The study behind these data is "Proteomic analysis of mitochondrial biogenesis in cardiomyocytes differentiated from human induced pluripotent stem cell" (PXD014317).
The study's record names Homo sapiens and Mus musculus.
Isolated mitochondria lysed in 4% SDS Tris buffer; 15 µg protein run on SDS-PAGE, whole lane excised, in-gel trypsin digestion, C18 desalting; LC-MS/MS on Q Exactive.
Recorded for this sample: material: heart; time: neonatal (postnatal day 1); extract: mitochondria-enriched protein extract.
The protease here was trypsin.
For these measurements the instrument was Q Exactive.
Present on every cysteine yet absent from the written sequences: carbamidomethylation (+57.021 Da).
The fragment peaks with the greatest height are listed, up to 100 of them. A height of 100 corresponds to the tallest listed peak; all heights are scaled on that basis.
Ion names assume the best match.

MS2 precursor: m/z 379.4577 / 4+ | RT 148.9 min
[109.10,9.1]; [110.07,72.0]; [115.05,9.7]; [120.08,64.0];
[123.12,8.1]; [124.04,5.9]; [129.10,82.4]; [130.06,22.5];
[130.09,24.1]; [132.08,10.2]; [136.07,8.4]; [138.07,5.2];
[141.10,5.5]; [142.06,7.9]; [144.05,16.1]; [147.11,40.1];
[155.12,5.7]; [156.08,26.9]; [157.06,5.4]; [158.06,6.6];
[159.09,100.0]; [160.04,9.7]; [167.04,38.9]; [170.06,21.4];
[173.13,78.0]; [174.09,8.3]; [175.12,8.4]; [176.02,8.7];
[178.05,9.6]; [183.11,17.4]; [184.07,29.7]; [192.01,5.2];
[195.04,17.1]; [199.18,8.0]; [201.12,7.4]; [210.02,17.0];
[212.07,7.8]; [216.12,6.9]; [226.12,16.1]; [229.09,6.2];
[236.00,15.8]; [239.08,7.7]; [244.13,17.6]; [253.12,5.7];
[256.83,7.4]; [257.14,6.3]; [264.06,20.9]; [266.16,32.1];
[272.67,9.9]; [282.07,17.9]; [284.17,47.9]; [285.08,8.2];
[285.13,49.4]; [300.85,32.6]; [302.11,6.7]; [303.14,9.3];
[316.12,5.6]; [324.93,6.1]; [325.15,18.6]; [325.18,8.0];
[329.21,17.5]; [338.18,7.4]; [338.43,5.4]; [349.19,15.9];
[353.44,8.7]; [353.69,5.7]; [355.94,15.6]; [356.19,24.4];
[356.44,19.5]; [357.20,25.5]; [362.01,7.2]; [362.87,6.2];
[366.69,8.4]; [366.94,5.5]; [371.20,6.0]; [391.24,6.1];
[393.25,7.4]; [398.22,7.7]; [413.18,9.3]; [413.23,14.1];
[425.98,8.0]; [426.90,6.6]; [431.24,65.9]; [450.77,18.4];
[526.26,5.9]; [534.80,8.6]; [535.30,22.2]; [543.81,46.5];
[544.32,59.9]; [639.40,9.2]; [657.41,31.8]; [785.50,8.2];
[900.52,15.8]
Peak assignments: y1 +K (147.11); y2 +H (284.17); y3 +F (431.24); y3(2+) (216.12); y4 +I (544.32); y4(2+) (272.67); y5 +L (657.41); y5(2+) (329.21); y6 +K (785.50); y6(2+) (393.25); y7 +D (900.52); y7(2+) (450.77); y7(3+) (300.85); y8(2+) +W (543.81); y8(3+) (362.87); b2 +NN (229.09); b3 +S (316.12); y1-18 (129.10); y1-17 (130.09); y2-18 (266.16); y3-18 (413.23); y8-18(2+) (534.80); y8-17(2+) (535.30); b2-17 (212.07); internal SL-28 (173.13); internal SL-18 (183.11); internal SL (201.12); internal DK (244.13); internal FH-28 (257.14); internal FH (285.13); internal WD (302.11); internal IFH (398.22); imm(H) (110.07); imm(F) (120.08); imm(W) (159.09)
Interpretation: NNSLWDKLIFHK - 0.99
Modifications: none
Mass error: -1.6 ppm
From protein: Long-chain-fatty-acid--CoA ligase 1 (Acsl1, P41216)
Precursor neutral mass: 1513.802 Da
Order not fixed by the main ion series: none